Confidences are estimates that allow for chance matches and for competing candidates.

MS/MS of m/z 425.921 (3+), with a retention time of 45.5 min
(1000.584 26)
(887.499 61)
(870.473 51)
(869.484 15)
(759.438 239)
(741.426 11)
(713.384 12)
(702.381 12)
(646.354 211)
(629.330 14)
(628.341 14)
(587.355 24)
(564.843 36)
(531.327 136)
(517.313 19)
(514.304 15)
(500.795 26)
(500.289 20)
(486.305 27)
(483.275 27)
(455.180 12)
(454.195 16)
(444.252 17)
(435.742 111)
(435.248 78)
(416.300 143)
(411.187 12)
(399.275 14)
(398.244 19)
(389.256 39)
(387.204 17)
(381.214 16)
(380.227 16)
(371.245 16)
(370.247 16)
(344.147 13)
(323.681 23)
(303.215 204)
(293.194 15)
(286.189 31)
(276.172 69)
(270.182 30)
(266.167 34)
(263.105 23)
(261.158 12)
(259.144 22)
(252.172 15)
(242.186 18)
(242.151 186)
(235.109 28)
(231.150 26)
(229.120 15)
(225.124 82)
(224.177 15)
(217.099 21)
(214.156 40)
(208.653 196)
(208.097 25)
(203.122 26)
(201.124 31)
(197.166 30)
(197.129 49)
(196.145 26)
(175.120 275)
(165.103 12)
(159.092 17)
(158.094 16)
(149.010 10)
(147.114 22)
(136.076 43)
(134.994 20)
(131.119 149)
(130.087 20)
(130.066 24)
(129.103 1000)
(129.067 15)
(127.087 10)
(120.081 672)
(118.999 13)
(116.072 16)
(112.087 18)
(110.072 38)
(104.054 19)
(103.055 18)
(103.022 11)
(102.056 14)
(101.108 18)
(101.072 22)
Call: FKLQIDDIKR - high, 99%
PTMs: none | Elemental formula: C58H98N16O16 | Monoisotopic mass: 1274.7347 Da | Share of listed intensity explained: 61% | Bond coverage: 9 of 9 | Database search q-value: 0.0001 | Organism: Kuenenia stuttgartiensis | Neutral mass: 1274.741 Da | Stretches of unproven order: none
Fragment matches: 175.120 y1, 303.215 y2, 416.300 y3, 208.653 y3(2+), 531.327 y4, 266.167 y4(2+), 646.354 y5, 323.681 y5(2+), 759.438 y6, 380.227 y6(2+), 887.499 y7, 444.252 y7(2+), 1000.584 y8, 500.795 y8(2+), 564.843 y9(2+), 276.172 b2, 389.256 b3, 517.313 b4, 158.094 y1-17, 286.189 y2-17, 399.275 y3-17, 514.304 y4-17, 628.341 y5-18, 629.330 y5-17, 741.426 y6-18, 869.484 y7-18, 870.473 y7-17, 435.248 y7-18(2+), 435.742 y7-17(2+), 259.144 b2-17, 371.245 b3-18, 500.289 b4-17, 201.124 ID-28 internal, 214.156 LQ-28 internal, 229.120 ID internal, 242.151 LQ internal, 242.186 KL internal, 344.147 IDD internal, 370.247 KLQ internal, 101.072 Q immonium, 101.108 K immonium, 112.087 R-17 immonium, 120.081 F immonium

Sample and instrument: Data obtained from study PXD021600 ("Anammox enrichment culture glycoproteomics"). Species in the dataset: Candidatus Kuenenia stuttgartensis and Candidatus Brocadia sapporoensis. Conditions of this sample: material: enrichment culture biomass. Enzymatic digestion was performed using trypsin. Acquisition: HCD on Q Exactive.